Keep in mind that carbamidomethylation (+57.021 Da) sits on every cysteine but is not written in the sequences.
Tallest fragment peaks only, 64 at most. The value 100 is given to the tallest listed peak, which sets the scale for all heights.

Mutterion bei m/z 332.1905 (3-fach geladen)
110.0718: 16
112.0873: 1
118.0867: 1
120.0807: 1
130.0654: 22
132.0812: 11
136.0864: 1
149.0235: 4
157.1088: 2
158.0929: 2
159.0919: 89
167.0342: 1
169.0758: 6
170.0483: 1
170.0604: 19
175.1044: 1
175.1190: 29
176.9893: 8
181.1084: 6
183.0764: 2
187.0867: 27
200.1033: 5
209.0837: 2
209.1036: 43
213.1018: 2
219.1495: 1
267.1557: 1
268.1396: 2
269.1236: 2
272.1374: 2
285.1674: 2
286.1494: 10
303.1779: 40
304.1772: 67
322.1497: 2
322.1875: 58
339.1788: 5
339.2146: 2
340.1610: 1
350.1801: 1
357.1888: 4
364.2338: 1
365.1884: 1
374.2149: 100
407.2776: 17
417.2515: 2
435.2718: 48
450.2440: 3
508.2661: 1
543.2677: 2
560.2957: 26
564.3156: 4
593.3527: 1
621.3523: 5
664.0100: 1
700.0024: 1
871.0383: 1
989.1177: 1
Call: HALIWAQR (confidence 0.99)
Elemental formula: C46H71N15O10
Bonds covered: 6 of 7
Taxon: Homo sapiens
Observed mass: 993.550 Da
Order not fixed by the main ion series: H1-A2
Fragment annotation:
175.1190: y1
303.1779: y2
374.2149: y3
560.2957: y4
209.1036: b2
322.1875: b3
435.2718: b4
621.3523: b5
157.1088: y1-18
158.0929: y1-17
285.1674: y2-18
286.1494: y2-17
357.1888: y3-17
543.2677: y4-17
272.1374: y4-17(2+)
304.1772: b3-18
181.1084: a2
407.2776: a4
593.3527: a5
200.1033: AQ internal
110.0718: Imm-H
112.0873: Imm-R-17
159.0919: Imm-W

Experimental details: Species: Homo sapiens. Digested with trypsin. Precursors were fragmented using HCD.